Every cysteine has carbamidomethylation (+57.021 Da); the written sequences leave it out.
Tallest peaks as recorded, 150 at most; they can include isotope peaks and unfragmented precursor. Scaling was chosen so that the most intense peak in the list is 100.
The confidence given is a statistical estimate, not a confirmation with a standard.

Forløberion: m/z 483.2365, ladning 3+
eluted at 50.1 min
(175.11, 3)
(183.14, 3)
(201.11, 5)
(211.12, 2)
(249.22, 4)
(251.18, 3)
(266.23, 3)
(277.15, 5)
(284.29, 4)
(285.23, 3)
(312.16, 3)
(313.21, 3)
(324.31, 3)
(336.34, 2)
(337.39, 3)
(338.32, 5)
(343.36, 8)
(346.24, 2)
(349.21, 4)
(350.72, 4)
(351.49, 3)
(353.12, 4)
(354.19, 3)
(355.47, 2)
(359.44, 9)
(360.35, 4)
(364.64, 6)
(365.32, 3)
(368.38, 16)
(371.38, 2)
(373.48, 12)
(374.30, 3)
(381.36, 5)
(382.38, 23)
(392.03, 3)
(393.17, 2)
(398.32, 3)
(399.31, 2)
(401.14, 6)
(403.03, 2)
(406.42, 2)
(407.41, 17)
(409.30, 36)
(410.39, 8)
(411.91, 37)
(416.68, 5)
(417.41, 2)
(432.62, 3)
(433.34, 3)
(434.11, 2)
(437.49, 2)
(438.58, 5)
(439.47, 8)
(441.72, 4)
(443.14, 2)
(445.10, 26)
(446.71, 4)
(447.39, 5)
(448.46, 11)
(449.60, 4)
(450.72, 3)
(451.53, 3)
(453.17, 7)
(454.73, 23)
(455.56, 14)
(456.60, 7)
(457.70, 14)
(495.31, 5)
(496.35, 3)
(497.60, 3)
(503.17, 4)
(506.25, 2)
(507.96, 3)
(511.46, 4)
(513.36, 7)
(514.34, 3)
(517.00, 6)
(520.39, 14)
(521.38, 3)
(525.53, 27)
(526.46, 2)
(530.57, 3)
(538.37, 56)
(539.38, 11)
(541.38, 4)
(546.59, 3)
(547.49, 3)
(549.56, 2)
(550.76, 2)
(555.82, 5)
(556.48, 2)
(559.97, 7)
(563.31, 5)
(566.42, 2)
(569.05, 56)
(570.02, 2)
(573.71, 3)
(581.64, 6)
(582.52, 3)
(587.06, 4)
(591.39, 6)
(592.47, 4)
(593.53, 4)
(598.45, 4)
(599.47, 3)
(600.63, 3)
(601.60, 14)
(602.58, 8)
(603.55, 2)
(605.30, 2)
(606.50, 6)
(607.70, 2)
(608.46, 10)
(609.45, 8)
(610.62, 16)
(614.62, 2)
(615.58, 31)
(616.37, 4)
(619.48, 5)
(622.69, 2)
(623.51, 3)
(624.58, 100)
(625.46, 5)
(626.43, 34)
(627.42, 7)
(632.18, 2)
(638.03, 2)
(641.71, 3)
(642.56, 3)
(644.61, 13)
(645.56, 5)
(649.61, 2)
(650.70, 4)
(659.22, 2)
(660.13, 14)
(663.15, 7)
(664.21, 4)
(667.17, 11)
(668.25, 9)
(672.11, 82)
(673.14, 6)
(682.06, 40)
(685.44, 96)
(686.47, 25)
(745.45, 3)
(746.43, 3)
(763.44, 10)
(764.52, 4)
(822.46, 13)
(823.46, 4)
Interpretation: D(-18.01)ITSNIHFEAYR - toss-up; DIT(-18.01)SNIHFEAYR - long shot; DITS(-18.01)NIHFEAYR - long shot
Measured neutral mass: 1446.688 Da
Explained peaks for the leading candidate:
- y5, 685.44
- y9 2+, 569.05
- y4, 538.37
- y6 2+, 411.91
- y3, 409.30
- b6, 626.43
- y8 2+, 525.53
- y5 M+1, 686.47
- b7 2+, 382.38
- b9 2+ or y4-H2O, 520.39
- y6, 822.46
- b7-H2O 2+, 373.48
- y4 M+1, 539.38
- b7, 763.44
- y3 M+1, 410.39
- b5, 513.36
- b6 M+1, 627.42
- y2, 338.32
- y6 M+1, 823.46
- b7 M+1, 764.52
- b5 M+1, 514.34

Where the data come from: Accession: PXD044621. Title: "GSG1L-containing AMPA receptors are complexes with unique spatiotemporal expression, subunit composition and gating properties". The sample was taken from Rattus norvegicus. Affinity purification from solubilized rat brain membranes; SDS-PAGE, silver stain, lanes cut in two, in-gel trypsin digestion; nano-LC C18 reversed phase, Orbitrap Elite, positive ESI, CID top-10 data-dependent acquisition. Peptides were produced with trypsin as the protease. Data acquired on LTQ Orbitrap Elite. Fragment tolerance: 0.5 m/z.